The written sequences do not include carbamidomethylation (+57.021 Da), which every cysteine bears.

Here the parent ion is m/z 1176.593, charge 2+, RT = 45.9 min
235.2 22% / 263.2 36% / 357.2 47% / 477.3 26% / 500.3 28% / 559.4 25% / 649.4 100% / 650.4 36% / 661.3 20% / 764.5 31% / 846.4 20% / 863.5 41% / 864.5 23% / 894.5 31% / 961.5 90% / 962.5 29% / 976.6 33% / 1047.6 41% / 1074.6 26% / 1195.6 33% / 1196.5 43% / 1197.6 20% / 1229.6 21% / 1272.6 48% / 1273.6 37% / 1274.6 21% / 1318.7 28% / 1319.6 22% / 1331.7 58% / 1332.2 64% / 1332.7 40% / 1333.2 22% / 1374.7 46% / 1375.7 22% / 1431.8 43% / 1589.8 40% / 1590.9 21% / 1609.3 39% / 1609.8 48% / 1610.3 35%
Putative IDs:
1. ATGFSTVVGGTPVDFNDALAGLDK 0.60
2. another sequence or form 0.40
Labelled peaks: 894.5 = y18^2+, 1374.7 = y13, 1375.7 = y13 isotope, 1589.8 = y16, 1590.9 = y16 isotope

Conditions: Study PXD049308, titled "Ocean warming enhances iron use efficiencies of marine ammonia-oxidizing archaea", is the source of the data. Sample from Nitrosopumilus maritimus SCM1. Recorded for this sample: strain: SCM1; material: whole cells; medium: trace metal clean medium with 1 mM ammonia. Proteins were subjected to digestion with trypsin. The peptides were measured on Orbitrap Fusion. Fragment masses are of low resolution, good to about 0.5 m/z.